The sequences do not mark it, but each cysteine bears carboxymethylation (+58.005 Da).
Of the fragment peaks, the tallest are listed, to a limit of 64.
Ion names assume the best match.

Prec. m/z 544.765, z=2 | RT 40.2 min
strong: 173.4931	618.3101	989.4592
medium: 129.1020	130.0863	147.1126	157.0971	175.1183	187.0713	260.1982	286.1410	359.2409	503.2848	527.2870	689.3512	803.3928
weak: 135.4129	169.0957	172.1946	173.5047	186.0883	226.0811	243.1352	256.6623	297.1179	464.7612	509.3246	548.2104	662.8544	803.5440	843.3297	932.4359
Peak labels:
147.1126,y1
260.1982,y2
503.2848,y4
618.3101,y5
689.3512,y6
803.3928,y7
932.4359,y8
989.4592,y9
157.0971,b2
286.1410,b3
130.0863,y1-NH3
129.1020,a2
186.0883,int NA
187.0713,int GE
Top hit: VGENADS[Formyl]QIK
How sure: very likely
PTMs: formylation on S7
Chemical formula: C44H73N13O19
Calculated monoisotopic mass: 1087.5146 Da
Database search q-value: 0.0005
Protein: Histone H1.0 (H1-0, P07305)
Protein positions: 60-69
Observed mass: 1087.515 Da
Order taken from the database: S7-Q8

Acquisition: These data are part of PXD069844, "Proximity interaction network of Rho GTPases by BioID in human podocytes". Origin (species): Homo sapiens. Experimental condition: material: immortalized podocytes, streptavidin pulldown; treatment: BioID bait Rac1; genotype: nucleotide-free mutant. The proteins were cleaved with trypsin. The instrument was Orbitrap Fusion.